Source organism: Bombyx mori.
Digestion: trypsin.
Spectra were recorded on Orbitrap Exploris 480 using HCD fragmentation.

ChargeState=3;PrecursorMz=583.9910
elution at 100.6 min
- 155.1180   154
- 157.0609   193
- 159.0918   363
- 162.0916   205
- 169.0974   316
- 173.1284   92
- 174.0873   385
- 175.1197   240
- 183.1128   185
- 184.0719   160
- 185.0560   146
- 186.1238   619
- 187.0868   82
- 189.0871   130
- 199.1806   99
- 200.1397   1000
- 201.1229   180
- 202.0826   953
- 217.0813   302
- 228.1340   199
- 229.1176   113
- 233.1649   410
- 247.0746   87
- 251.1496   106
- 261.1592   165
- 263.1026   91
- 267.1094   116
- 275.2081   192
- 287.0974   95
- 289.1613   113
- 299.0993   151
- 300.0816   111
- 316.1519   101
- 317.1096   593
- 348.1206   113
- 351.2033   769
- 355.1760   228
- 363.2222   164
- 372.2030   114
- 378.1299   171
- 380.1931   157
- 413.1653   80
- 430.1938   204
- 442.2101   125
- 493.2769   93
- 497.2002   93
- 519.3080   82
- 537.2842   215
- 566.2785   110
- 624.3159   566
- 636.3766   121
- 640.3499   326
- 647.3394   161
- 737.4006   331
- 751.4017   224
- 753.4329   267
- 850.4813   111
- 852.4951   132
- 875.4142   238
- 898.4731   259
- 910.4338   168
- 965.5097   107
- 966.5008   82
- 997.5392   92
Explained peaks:
275.2081	y_2
636.3766	y_5
751.4017	y_6
898.4731	y_7
997.5392	y_8
261.1592	b_2
640.3499	b_5
753.4329	b_6
852.4951	b_7
233.1649	a_2
Possible sequences:
1) FLIHEIVFDDFVKK, probability 99%
Elemental formula: C86H128N18O21; Share of listed intensity explained: 15%; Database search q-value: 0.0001; From protein: Succinate-semialdehyde dehydrogenase, mitochondrial (A0A8R1WP59); Protein positions: 322-335; Taxon: Bombyx mori; Observed mass: 1748.951 Da